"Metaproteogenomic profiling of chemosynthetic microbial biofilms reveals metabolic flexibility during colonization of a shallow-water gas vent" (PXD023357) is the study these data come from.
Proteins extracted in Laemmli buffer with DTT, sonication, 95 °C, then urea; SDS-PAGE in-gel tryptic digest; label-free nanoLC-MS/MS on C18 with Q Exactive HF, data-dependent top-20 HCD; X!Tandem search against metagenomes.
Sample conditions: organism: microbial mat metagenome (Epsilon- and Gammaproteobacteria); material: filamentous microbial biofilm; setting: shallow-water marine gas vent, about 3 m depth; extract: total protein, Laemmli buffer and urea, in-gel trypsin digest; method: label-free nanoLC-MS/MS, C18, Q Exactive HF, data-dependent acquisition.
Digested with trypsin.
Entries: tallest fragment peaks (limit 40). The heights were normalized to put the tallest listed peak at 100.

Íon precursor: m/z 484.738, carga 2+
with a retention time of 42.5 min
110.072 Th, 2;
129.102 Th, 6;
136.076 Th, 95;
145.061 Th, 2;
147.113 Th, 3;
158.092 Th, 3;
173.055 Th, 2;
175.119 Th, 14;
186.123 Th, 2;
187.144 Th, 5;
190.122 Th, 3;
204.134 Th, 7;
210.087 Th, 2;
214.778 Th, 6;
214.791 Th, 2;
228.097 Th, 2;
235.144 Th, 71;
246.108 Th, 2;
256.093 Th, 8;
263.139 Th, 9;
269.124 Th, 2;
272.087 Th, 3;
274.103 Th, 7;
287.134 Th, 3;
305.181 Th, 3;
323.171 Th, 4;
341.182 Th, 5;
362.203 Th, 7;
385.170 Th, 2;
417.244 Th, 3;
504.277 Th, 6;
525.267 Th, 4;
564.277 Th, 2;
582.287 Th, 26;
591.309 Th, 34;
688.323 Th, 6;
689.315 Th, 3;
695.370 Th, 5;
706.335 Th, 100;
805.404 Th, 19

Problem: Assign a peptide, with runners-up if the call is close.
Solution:
1. YVDSSLER (prob. 0.99)

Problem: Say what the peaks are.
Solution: 136.076 -> imm. Y, 158.092 -> y1-NH3, 175.119 -> y1, 235.144 -> a2, 263.139 -> b2, 287.134 -> y2-NH3, 417.244 -> y3, 504.277 -> y4, 591.309 -> y5, 688.323 -> y6-H2O, 689.315 -> y6-NH3, 706.335 -> y6, 805.404 -> y7

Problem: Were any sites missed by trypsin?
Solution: No, none.